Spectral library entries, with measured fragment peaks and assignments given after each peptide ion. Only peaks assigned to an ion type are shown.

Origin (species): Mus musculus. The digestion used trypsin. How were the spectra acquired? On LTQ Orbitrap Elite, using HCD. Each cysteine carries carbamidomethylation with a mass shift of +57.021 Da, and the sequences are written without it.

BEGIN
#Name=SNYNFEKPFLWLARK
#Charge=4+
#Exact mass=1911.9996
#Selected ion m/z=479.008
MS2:
120.081	0.35 Imm-F
129.102	0.48 y1-H2O
136.076	0.74 Imm-Y
159.092	0.82 Imm-W
174.087	0.09 a2
185.056	0.22 b2-NH3
202.082	0.46 b2
217.134	0.10 PF-CO internal
234.124	0.08 NF-CO internal
244.172	0.14 y4++
245.129	0.13 PF internal
250.119	0.27 NY-CO internal
262.119	0.07 NF internal
278.114	0.32 NY internal
328.698	0.09 y5-NH3++
337.211	0.24 y5++
358.213	0.09 PFL internal
374.252	0.70 y3
393.754	0.08 y6++
462.165	0.08 b4-NH3
474.752	0.12 parent-NH3++++
475.004	0.12 parent-NH3++++ isotope
486.308	0.12 KPFL internal
487.336	1.00 y4
515.814	0.57 y8++
516.962	0.12 y12+++
517.300	0.13 y12+++ isotope
571.318	0.26 y13+++
579.862	0.26 y9++
644.383	0.19 y10++
673.415	0.80 y5
717.917	0.56 y11++
766.426	0.18 y12-NH3++
774.938	0.46 y12++
786.498	0.19 y6
933.568	0.07 y7
1030.619	0.46 y8
END
Confidence: 99%

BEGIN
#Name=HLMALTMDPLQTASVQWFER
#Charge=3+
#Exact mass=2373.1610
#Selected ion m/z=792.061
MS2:
120.081	0.21 Imm-F
159.091	0.10 Imm-W
175.119	0.22 y1
183.149	0.23 PL-CO internal
187.144	0.10 LT-CO internal
211.144	0.18 PL internal
212.103	0.13 QT-H2O internal
213.087	0.09 DP internal
215.138	0.21 LT internal
217.136	0.12 LM-CO internal
223.155	0.10 a2
230.113	0.12 QT internal
245.132	0.15 LM internal
251.150	0.29 b2
304.162	0.09 y2
339.202	0.22 PLQ internal
451.229	0.15 y3
453.232	0.18 b4
505.742	0.32 b9++
566.310	0.28 b5
617.303	0.12 b11-H2O++
637.309	0.24 y4
649.349	0.11 b6-H2O
667.357	0.21 b6
765.369	0.40 y5
770.408	0.12 a7
780.392	0.12 b7-H2O
798.401	0.13 b7
864.434	0.25 y6
913.427	1.00 b8
951.466	0.59 y7
1010.477	0.10 b9
1022.503	0.48 y8
1123.553	0.85 b10
1234.585	0.14 b11-NH3
END
Confidence: 99%

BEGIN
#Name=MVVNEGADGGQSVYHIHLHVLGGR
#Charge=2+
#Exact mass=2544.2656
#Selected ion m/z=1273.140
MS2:
175.119	0.18 y1
203.121	0.26 a2
231.116	0.33 b2
232.140	0.12 y2
244.093	0.11 NE internal
289.162	0.42 y3
330.184	0.07 b3
343.160	0.08 VNE internal
402.246	0.67 y4
444.228	0.10 b4
501.314	0.45 y5
573.270	0.08 b5
638.373	0.89 y6
751.456	0.56 y7
816.354	0.15 b8
865.462	0.51 y16++
888.515	1.00 y8
987.009	0.14 y19++
1001.599	0.36 y9
1002.601	0.38 y9 isotope
1043.022	0.08 y20-NH3++
1108.550	0.08 y21++
1138.652	0.42 y10
1139.659	0.44 y10 isotope
1149.576	0.08 y22-NH3++
1264.634	0.63 parent-NH3++
1301.721	0.28 y11
1400.798	0.08 y12
1544.682	0.11 b15
1545.673	0.21 b15 isotope
1657.774	0.10 b16
1729.917	0.11 y16
END
Confidence: 99%